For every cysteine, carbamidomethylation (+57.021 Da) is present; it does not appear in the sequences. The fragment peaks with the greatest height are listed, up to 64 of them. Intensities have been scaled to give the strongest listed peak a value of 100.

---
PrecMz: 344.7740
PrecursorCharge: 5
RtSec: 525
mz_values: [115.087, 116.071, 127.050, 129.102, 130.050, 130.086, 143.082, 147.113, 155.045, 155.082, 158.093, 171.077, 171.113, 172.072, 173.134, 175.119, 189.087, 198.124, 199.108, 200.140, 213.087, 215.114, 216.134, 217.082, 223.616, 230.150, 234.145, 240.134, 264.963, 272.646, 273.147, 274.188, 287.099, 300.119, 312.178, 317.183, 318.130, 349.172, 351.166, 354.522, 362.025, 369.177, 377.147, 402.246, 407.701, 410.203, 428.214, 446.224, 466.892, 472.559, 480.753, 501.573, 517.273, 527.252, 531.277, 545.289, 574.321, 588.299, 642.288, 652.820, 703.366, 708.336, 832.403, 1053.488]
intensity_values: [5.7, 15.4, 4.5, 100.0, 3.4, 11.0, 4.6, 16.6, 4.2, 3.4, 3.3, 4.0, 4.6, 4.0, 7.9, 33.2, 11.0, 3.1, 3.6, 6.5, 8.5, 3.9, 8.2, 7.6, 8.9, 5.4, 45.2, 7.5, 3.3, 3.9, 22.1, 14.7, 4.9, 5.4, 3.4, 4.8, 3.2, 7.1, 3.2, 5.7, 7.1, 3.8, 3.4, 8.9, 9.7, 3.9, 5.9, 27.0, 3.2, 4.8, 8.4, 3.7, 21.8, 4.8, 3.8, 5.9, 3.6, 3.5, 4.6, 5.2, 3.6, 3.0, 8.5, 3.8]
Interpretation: AKSEENTKEEKPDSK (firm, 99%)
PTMs: none; Molecular formula: C70H118N20O30; Theoretical neutral mass: 1718.8323 Da; Precursor error: +0.8 ppm; Bond coverage: 12 of 14; Neutral mass: 1718.834 Da; Residues the ladder does not order: A1-K2, S3-E4
Assignments:
ion	m/z
y1	147.113
y2	234.145
y3	349.172
y4	446.224
y4^2	223.616
y5	574.321
y6	703.366
y7	832.403
y8^2	480.753
y9^2	531.277
y9^3	354.522
y10^2	588.299
y11^2	652.820
b2	200.140
y1-H2O	129.102
y1-NH3	130.086
y2-H2O	216.134
y4-H2O	428.214
y7-H2O^2	407.701
y12-H2O^2	708.336
b5-H2O	527.252
int(PDS)	300.119

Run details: Taxonomy: Homo sapiens. Sample details: clinical group: histologically normal; time: adult; material: ovary; extract: SDS-PAGE gel protein fractionation; method: gel fractionation, LTQ Orbitrap Elite; fraction: 16. Protease: trypsin. These are HCD spectra.